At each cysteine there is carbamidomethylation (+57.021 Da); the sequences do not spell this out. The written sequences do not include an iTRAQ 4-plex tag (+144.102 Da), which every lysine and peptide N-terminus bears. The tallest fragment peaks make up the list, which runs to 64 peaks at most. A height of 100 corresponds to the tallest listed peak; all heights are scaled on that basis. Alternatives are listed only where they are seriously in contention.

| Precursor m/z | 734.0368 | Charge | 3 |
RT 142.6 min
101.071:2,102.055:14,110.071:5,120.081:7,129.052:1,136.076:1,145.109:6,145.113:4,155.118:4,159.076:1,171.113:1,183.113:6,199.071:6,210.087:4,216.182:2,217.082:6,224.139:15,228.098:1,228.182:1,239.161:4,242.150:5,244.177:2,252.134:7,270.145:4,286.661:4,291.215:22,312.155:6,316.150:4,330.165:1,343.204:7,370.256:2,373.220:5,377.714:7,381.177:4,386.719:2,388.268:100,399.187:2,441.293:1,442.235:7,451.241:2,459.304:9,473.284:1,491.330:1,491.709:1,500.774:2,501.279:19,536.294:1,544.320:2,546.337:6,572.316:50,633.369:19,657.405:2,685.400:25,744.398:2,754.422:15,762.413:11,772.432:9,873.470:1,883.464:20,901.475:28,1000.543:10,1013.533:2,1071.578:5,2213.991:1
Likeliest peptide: INEAVTQAS(+79.97)LQS(+79.97)IIHK (confidence 0.85); else anything else (confidence 0.15)
Modified residues: phosphorylation on S9 and phosphorylation on S12
Molecular formula: C84[13C]6H156N24[15N]2O33P2
Precursor mass error: -2.7 ppm
Share of listed intensity explained: 31%
Bonds covered: 4 of 15
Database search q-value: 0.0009
Species: Mus musculus
Neutral mass: 2199.089 Da
Order not fixed by the main ion series: I1-E3, V5-T6, Q7-H15
Peak assignments:
imm Q: 101.071
imm E: 102.055
imm H: 110.071
intact tag: 145.109
y1: 291.215
a3: 473.284
b3: 501.279
a4: 544.320
b4: 572.316
b6-H2O: 754.422
b6: 772.432
b7-NH3: 883.464

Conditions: Sample species: Mus musculus. Experimental condition: material: primary astrocytes; extract: singly phosphorylated peptides; fraction: 2. Protein digestion was performed with trypsin. Instrument for these spectra: Q Exactive.